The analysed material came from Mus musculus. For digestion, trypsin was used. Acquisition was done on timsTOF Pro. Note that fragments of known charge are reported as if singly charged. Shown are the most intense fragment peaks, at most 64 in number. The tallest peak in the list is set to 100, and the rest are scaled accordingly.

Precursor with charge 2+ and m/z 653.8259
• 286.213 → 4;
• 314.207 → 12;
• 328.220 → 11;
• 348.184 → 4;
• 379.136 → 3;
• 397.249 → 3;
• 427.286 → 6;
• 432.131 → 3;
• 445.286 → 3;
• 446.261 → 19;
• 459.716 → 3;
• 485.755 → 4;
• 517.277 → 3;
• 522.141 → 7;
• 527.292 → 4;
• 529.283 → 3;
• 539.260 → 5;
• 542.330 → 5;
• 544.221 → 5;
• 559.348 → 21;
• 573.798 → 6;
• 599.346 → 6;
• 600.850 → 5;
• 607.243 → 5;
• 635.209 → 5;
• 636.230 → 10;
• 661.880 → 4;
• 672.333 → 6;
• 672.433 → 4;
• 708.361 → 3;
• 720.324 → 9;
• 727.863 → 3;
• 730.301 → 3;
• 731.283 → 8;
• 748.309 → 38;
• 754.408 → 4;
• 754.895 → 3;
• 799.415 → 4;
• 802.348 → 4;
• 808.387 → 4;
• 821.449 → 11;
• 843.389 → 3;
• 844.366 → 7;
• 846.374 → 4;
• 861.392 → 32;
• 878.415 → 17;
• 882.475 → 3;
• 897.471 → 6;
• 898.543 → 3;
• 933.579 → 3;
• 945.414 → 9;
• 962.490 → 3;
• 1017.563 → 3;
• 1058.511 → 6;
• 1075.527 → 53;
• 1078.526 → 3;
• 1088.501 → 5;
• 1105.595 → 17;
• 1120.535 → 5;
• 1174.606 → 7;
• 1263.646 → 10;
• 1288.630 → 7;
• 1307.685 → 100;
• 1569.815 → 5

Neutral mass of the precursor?
With 1.00728 as the proton mass, (m/z − 1.00728) × 2 = 1305.637 Da.

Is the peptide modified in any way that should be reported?
Reportable modification: yes; carbamidomethylation on C2, carbamidomethylation on C4 and hydroxyisobutyrylation on K8.

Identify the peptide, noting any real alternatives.
SC[Carbamidomethyl]NC[Carbamidomethyl]LLLK[hydroxyisobutyryl]VN - high, 90%

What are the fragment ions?
446.261  y3
522.141  b4
559.348  y4
672.433  y5
730.301  b6-H2O
731.283  b6-NH3
748.309  b6
843.389  b7-H2O
844.366  b7-NH3
861.392  b7
1058.511  b8-NH3
1075.527  b8
1174.606  b9

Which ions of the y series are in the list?
y3, y4 and y5.

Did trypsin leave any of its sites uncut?
Missed sites: 0.

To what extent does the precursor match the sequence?
m/z (calc) = 653.8283; error = -3.7 ppm.